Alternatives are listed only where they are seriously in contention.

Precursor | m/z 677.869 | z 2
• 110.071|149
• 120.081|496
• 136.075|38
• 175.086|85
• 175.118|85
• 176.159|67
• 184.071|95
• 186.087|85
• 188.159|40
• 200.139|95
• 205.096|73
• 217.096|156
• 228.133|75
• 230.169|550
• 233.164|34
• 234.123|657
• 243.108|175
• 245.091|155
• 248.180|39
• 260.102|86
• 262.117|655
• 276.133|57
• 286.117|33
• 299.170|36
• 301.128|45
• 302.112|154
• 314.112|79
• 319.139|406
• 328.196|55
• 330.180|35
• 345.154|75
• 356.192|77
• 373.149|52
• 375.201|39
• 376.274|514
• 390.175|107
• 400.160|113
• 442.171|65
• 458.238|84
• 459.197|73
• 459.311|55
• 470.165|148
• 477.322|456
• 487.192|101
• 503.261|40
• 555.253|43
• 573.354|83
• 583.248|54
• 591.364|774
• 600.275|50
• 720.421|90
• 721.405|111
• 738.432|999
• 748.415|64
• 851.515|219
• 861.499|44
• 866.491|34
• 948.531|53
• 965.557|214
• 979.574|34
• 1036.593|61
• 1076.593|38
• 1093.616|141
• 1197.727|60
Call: NFGANLFNTK[TMT6plex] (prob. 99%)
Modifications: a TMT 6/10/11-plex tag on K10
Chemical formula: C59[13C]4H96N15[15N]O17
Calculated mass: 1353.7244 Da
Bond coverage: 8 of 9
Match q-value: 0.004
Order not shown by the fragments: N1-F2
Annotation: 376.274 = y1+, 477.322 = y2+, 591.364 = y3+, 738.432 = y4+, 851.515 = y5+, 965.557 = y6+, 1036.593 = y7+, 1093.616 = y8+, 262.117 = b2+, 319.139 = b3+, 390.175 = b4+, 459.311 = y2-H2O+, 573.354 = y3-H2O+, 720.421 = y4-H2O+, 721.405 = y4-NH3+, 948.531 = y6-NH3+, 1076.593 = y8-NH3+, 245.091 = b2-NH3+, 301.128 = b3-H2O+, 302.112 = b3-NH3+, 373.149 = b4-NH3+, 487.192 = b5-NH3+, 600.275 = b6-NH3+, 234.123 = a2+, 186.087 = int(AN), 200.139 = int(NL-CO), 205.096 = int(FG), 228.133 = int(NL), 243.108 = int(GAN), 276.133 = int(FGA), 299.170 = int(ANL), 356.192 = int(GANL), 375.201 = int(NLF), 120.081 = immonium F, 230.169 = whole tag

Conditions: The material is from Nematostella vectensis. Conditions of this sample: material: decellularized mesoglea (extracellular matrix). Proteolysis was carried out with trypsin. MS instrument: Q Exactive.